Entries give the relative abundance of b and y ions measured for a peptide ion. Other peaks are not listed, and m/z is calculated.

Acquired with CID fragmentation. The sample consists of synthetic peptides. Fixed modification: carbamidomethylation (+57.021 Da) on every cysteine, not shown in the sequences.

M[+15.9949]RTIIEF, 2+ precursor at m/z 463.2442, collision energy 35
166.086 : 45% y1
295.129 : 22% y2
304.144 : 2% b2
316.183 : 4% b5++
380.705 : 52% b6++
389.727 : 9% y6++
408.213 : 9% y3
518.276 : 13% b4
622.345 : 2% y5
631.360 : 68% b5
760.402 : 100% b6

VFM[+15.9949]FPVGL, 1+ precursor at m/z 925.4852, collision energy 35
385.245 : 100% y4
394.180 : 38% b3
532.313 : 65% y5
541.248 : 49% b4
638.301 : 19% b5
679.348 : 36% y6
737.369 : 96% b6
794.391 : 70% b7
826.417 : 5% y7

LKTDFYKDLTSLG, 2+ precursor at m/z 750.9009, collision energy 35
242.186 : 6% b2
276.155 : 2% y3
343.234 : 3% b3
377.203 : 2% y4
458.261 : 10% b4
490.287 : 2% y5
522.274 : 2% y9++
562.803 : 3% b9++
605.314 : 13% y6
613.327 : 12% b10++
630.311 : 3% y11++
656.843 : 18% b11++
694.359 : 12% y12++
713.385 : 100% b12++
733.409 : 17% y7
768.393 : 21% b6
896.472 : 21% y8
1011.515 : 7% b8
1043.541 : 13% y9
1124.599 : 13% b9
1158.568 : 8% y10
1225.646 : 15% b10
1259.615 : 32% y11
1312.678 : 4% b11

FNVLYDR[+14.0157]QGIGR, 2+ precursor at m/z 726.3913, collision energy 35
232.140 : 4% y2
262.119 : 37% b2
345.224 : 2% y3
350.714 : 100% y6++
361.187 : 19% b3
402.246 : 18% y4
408.228 : 4% y7++
461.743 : 1% b7++
474.271 : 6% b4
489.759 : 4% y8++
525.772 : 5% b8++
530.305 : 26% y5
546.301 : 5% y9++
554.283 : 8% b9++
595.836 : 17% y10++
610.825 : 13% b10++
637.334 : 13% b5
639.336 : 9% b11++
652.857 : 15% y11++
700.421 : 52% y6
752.361 : 11% b6
815.448 : 3% y7
922.478 : 19% b7
978.512 : 1% y8
1050.537 : 7% b8
1091.596 : 2% y9
1107.558 : 5% b9
1190.664 : 3% y10
1220.642 : 7% b10
1277.664 : 14% b11
1304.707 : 3% y11

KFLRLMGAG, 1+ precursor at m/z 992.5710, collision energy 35
389.255 : 5% b3
448.222 : 4% y5
545.356 : 56% b4
604.324 : 13% y6
658.440 : 18% b5
717.408 : 25% y7
789.480 : 24% b6
846.502 : 25% b7
864.476 : 24% y8
917.539 : 100% b8

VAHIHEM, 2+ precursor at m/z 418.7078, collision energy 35
150.058 : 4% y1
171.113 : 5% b2
265.126 : 1% y4++
279.101 : 5% y2
308.172 : 15% b3
333.655 : 100% y5++
344.182 : 38% b6++
369.174 : 26% y6++
529.244 : 16% y4
558.315 : 15% b5
666.303 : 21% y5
687.357 : 6% b6
737.340 : 4% y6

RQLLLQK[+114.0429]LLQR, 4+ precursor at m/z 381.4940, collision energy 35
175.119 : 2% y1
199.629 : 3% b3++
208.634 : 6% y3++
256.171 : 23% b4++
265.176 : 3% y4++
285.167 : 10% b2
300.519 : 5% y6+++
303.178 : 24% y2
312.713 : 16% b5++
332.210 : 13% b7+++
338.214 : 19% y7+++
369.905 : 25% b8+++
386.245 : 2% y5++
398.251 : 52% b3
407.599 : 10% b9+++
413.603 : 2% y9+++
416.262 : 32% y3
450.275 : 40% y6++
456.289 : 2% y10+++
497.811 : 23% b7++
506.817 : 100% y7++
511.335 : 28% b4
529.346 : 5% y4
554.353 : 14% b8++
563.359 : 8% y8++
624.419 : 4% b5
752.478 : 1% b6
771.484 : 1% y5

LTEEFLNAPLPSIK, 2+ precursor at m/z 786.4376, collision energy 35
260.197 : 3% y2
344.182 : 2% b3
347.229 : 3% y3
444.282 : 83% y4
473.224 : 7% b4
557.366 : 4% y5
620.293 : 11% b5
654.419 : 100% y6
679.372 : 6% y12++
725.456 : 53% y7
729.896 : 2% y13++
733.377 : 19% b6
839.499 : 67% y8
847.420 : 14% b7
918.457 : 38% b8
952.583 : 37% y9
1015.509 : 3% b9
1099.651 : 21% y10
1128.594 : 49% b10
1225.646 : 2% b11
1228.694 : 7% y11
1312.678 : 4% b12
1357.736 : 4% y12
1425.762 : 8% b13

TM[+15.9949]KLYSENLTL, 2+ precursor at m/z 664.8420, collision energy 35
233.150 : 18% y2
249.090 : 8% b2
346.234 : 2% y3
377.185 : 10% b3
460.277 : 7% y4
490.269 : 16% b4
492.229 : 5% b8++
540.800 : 3% y9++
548.771 : 30% b9++
589.319 : 11% y5
599.295 : 100% b10++
653.333 : 51% b5
676.351 : 9% y6
740.365 : 12% b6
839.415 : 13% y7
869.407 : 20% b7
952.499 : 5% y8
983.450 : 10% b8
1080.594 : 14% y9
1096.534 : 44% b9
1197.582 : 2% b10

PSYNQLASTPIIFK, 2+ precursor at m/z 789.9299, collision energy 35
294.181 : 43% y2
348.155 : 4% b3
403.245 : 9% y7++
407.265 : 38% y3
462.198 : 11% b4
495.305 : 1% y9++
520.349 : 4% y4
559.334 : 5% y10++
590.257 : 14% b5
616.356 : 6% y11++
617.402 : 100% y5
697.888 : 5% y12++
703.341 : 10% b6
718.450 : 5% y6
741.404 : 22% y13++
774.378 : 16% b7
805.482 : 3% y7
861.410 : 5% b8
876.519 : 13% y8
962.458 : 18% b9
989.603 : 1% y9
1059.510 : 4% b10
1172.595 : 23% b11
1285.679 : 27% b12
1432.747 : 9% b13

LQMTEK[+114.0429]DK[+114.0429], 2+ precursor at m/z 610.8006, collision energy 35
242.150 : 47% b2
261.156 : 18% y1
373.190 : 9% b3
376.183 : 21% y2
474.238 : 4% b4
490.229 : 5% y6++
554.259 : 30% y7++
603.281 : 4% b5
618.321 : 14% y3
747.363 : 13% y4
845.419 : 16% b6
848.411 : 45% y5
960.445 : 24% b7
979.451 : 100% y6

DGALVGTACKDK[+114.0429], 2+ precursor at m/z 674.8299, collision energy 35
244.093 : 18% b3
261.156 : 6% y1
357.177 : 25% b4
376.183 : 5% y2
456.245 : 18% b5
496.745 : 5% y8++
504.278 : 8% y3
513.267 : 3% b6
544.756 : 3% b11++
553.287 : 13% y9++
588.806 : 2% y10++
614.314 : 4% b7
664.308 : 14% y4
685.352 : 2% b8
735.345 : 19% y5
836.393 : 15% y6
845.382 : 2% b9
893.415 : 100% y7
973.477 : 3% b10
992.483 : 29% y8
1088.504 : 11% b11
1105.567 : 2% y9

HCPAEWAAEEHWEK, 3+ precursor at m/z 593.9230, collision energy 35
276.155 : 2% y2
298.097 : 27% b2
300.150 : 3% y4++
364.672 : 2% y5++
391.158 : 10% b6++
426.677 : 12% b7++
429.193 : 2% y6++
462.235 : 19% y3
464.712 : 21% y7++
466.187 : 6% b4
500.230 : 11% y8++
526.716 : 5% b9++
599.294 : 4% y4
657.791 : 3% y10++
659.767 : 15% b11++
693.310 : 3% y11++
728.336 : 14% y5
741.836 : 100% y12++
752.807 : 11% b12++
781.309 : 18% b6
817.328 : 35% b13++
821.851 : 55% y13++
852.346 : 14% b7
857.379 : 20% y6
923.383 : 4% b8
928.416 : 31% y7
999.453 : 12% y8
1052.425 : 3% b9
1181.468 : 4% b10
1185.532 : 2% y9